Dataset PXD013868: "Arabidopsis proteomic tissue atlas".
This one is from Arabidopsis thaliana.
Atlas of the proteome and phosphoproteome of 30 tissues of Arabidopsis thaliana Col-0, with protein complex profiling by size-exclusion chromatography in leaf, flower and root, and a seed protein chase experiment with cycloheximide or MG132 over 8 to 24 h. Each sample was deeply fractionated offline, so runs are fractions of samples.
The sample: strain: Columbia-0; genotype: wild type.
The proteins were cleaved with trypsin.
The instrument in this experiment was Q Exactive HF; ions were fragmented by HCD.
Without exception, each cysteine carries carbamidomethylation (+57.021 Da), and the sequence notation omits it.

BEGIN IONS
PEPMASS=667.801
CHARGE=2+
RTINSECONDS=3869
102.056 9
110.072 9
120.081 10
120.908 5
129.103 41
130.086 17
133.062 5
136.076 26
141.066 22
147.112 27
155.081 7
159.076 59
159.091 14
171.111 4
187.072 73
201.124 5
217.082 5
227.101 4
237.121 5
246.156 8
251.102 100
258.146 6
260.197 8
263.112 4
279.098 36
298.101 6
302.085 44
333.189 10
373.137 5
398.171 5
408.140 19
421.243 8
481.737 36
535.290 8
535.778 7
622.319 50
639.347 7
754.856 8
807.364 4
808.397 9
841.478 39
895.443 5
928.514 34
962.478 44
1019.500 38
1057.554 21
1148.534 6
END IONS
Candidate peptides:
* GEEGPGWSTTWK - almost certain, 99%
Chemical formula: C60H83N15O20
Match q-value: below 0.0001
Order taken from the database: G1-E2, P5-G6
Annotation:
| m/z | ion |
|---|---|
| 102.06 | imm E |
| 129.10 | y1-H2O+ |
| 130.09 | y1-NH3+ |
| 147.11 | y1+ |
| 155.08 | GP internal |
| 159.08 | a2+ |
| 159.09 | imm W |
| 187.07 | b2+ |
| 298.10 | b3-H2O+ |
| 333.19 | y2+ |
| 373.14 | b4+ |
| 481.74 | y8++ |
| 535.29 | y4+ |
| 622.32 | y5+ |
| 808.40 | y6+ |
| 962.48 | y8+ |
| 1019.50 | y9+ |
| 1148.53 | y10+ |
Likely also present: DYESPNADAILK (2+), giving y2+ 260.20, b2+ 279.10, b3+ 408.14, y8+ 841.48, y9+ 928.51, y10+ 1057.55